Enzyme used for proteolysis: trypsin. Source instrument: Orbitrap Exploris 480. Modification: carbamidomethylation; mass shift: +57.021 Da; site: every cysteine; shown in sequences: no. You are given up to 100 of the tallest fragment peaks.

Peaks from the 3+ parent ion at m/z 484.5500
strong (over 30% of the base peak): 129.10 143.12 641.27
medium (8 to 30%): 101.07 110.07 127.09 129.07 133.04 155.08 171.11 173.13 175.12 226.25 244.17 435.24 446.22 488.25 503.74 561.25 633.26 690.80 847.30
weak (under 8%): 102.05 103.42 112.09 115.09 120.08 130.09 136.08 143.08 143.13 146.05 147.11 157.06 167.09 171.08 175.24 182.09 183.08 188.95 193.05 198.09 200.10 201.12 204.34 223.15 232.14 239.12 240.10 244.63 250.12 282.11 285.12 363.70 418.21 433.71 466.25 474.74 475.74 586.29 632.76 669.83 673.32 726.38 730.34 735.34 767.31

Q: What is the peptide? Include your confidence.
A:
#1 AVCDDRNGEPYR	99%

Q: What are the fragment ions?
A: 641.27 -> y10^2, 143.12 -> a2, 503.74 -> y8^2, 175.12 -> y1, 435.24 -> y3, 171.11 -> b2, 561.25 -> y9^2, 446.22 -> y7^2, 133.04 -> immonium C(cam), 690.80 -> y11^2, 102.05 -> immonium E, 632.76 -> y10-17^2, 735.34 -> y6, 418.21 -> y3-17, 112.09 -> immonium R-17, 136.08 -> immonium Y

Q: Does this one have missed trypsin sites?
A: The enzyme failed to cut after R6, giving a count of 1.

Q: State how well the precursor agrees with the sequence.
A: The calculated m/z is 484.5493, so the error is +1.5 ppm.

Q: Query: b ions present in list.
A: b2.

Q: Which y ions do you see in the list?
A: y1, y3, y6, y7, y8, y9, y10 and y11.